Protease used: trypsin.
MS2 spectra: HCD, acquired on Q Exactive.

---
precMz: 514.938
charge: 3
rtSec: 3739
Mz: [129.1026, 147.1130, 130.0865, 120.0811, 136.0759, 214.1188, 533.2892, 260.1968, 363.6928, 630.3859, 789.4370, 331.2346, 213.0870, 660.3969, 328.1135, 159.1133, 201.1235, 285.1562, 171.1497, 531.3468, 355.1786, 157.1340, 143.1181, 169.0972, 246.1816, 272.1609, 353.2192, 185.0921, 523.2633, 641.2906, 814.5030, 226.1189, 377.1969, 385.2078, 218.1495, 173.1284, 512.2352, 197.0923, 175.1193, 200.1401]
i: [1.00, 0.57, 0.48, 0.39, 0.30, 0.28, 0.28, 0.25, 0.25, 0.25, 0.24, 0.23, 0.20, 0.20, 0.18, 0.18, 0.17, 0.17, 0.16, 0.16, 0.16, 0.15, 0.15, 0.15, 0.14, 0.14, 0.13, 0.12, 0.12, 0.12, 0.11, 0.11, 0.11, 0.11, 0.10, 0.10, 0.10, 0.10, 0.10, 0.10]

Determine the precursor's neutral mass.
Subtract 1.00728 from the m/z and multiply the result by 3: 1541.792 Da.

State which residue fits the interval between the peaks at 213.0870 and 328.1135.
Observed 115.0265, residue mass 115.0269, matched to aspartate (D).

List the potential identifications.
1. PDDKNALEESIALK: firm

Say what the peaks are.
mz,ion
147.1130,y1
260.1968,y2
331.2346,y3
531.3468,y5
660.3969,y6
789.4370,y7
213.0870,b2
328.1135,b3
641.2906,b6
129.1026,y1-H2O
130.0865,y1-NH3
185.0921,a2
272.1609,int SIA

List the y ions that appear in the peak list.
y1, y2, y3, y5, y6 and y7.

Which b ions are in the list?
b2, b3 and b6.